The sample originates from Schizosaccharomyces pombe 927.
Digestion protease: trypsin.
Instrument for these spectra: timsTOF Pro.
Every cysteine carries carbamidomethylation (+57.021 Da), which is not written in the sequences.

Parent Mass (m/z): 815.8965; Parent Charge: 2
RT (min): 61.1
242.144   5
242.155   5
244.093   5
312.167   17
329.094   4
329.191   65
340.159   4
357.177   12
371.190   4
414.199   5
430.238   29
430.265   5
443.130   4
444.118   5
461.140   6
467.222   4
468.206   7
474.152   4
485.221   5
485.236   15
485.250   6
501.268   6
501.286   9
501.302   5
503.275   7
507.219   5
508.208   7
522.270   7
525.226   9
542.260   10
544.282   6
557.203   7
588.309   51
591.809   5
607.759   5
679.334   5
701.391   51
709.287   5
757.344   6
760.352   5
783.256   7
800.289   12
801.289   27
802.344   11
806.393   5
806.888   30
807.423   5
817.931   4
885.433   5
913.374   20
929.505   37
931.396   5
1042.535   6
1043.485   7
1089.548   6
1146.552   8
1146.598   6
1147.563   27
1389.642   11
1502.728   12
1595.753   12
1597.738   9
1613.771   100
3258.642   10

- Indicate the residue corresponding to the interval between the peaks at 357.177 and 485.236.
  It works out to 128.059, which fits glutamine (Q) (residue mass 128.059).

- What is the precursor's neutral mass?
  From (m/z − 1.00728) × 2 we get 1629.778 Da.

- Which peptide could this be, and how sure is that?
  QIDQGCDLLSATPGR (99%)

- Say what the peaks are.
  329.191 is y3, 701.391 is y7, 588.309 is y6, 929.505 is y9, 806.888 is prec-H2O^2, 430.238 is y4, 913.374 is b8-NH3, 312.167 is y3-NH3, 485.236 is b4, 357.177 is b3, 800.289 is b7-NH3, 1502.728 is y14, 1389.642 is y13, 542.260 is b5, 501.286 is y5, 525.226 is b5-NH3, 1146.552 is y11, 468.206 is b4-NH3, 1043.485 is b9, 1089.548 is y10, 244.093 is int DQ, 414.199 is int IDQG, 467.222 is b4-H2O

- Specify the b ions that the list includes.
  b3, b4, b5 and b9.

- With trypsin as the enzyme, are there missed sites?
  No, none.

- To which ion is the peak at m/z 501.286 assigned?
  That peak, m/z 501.286, is y5: the last 5 residues (ATPGR), charge 1+.